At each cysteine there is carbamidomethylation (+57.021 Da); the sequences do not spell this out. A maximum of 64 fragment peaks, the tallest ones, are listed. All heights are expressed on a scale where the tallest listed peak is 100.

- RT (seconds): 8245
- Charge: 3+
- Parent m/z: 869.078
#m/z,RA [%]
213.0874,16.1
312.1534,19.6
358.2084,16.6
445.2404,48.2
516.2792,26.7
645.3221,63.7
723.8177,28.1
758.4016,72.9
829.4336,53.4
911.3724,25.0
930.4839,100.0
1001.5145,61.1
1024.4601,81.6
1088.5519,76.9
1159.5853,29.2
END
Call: YPDVSYADLFQM(ox)ASATAIEASGGPK (confidence 0.99)
Calculated mass: 2604.2054 Da; Bond coverage: 12 of 24; Protein match: L-ascorbate peroxidase (apx1, O49822); Protein positions: 112-136; Species: Chlamydomonas reinhardtii; Residues the ladder does not order: Y1-D8, F10-M12, G22-K25
Peaks accounted for: 358.2084 -> y4; 445.2404 -> y5; 516.2792 -> y6; 645.3221 -> y7; 758.4016 -> y8; 829.4336 -> y9; 930.4839 -> y10; 1001.5145 -> y11; 1088.5519 -> y12; 1159.5853 -> y13; 911.3724 -> b8; 1024.4601 -> b9; 213.0874 -> internal PD; 312.1534 -> internal PDV

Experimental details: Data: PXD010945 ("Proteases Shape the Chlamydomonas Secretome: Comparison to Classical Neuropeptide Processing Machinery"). The analysed material came from Chlamydomonas reinhardtii. Recorded for this sample: material: soluble secretome of mating gametes; extract: SDS-PAGE gel slice, tryptic digest. Digestion protease: trypsin. The mass spectrometer was Orbitrap Fusion.